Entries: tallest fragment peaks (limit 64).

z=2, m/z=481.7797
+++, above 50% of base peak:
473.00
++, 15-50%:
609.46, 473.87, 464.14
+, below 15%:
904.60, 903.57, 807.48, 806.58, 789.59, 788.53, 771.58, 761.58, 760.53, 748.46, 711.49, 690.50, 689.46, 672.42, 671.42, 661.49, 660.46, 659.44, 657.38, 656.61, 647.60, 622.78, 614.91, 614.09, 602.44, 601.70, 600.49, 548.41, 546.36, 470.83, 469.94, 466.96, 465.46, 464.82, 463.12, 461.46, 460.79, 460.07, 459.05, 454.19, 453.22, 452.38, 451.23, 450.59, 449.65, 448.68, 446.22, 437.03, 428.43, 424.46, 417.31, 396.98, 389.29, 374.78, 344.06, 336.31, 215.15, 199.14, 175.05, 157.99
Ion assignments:
ion	m/z
a3	389.29
b3	417.31
prec-H2O 2+	473.00
y5	546.36
b5	602.44
y6	659.44
y6 13C	660.46
a6	661.49
b6-H2O	671.42
b6	689.46
b6 13C	690.50
a7	760.53
b7	788.53
b7 13C	789.59
y7	806.58
y7 13C	807.48
Best hit: RFIGQSVR, very high
Mods: none
Formula: C42H71N15O11
Mass error: -0.9 ppm
Matched intensity: 43%
Backbone bonds with an ion: 6 of 7
Residues whose order the peaks leave open: G4-Q5

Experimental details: Conditions of this sample: run type: fraction series; organism: Methanosaeta and Candidatus Velamenicoccus archaeovorus (enrichment culture); material: cells; medium: methanogenic medium with limonene as carbon source; extract: 10 000 S pellet (10kS cells); fraction: gel slice 01. Digestion of the proteins employed trypsin. Instrument: LTQ Orbitrap Velos (fragmentation by CID). The fragment scans are low resolution (about ±0.5 m/z).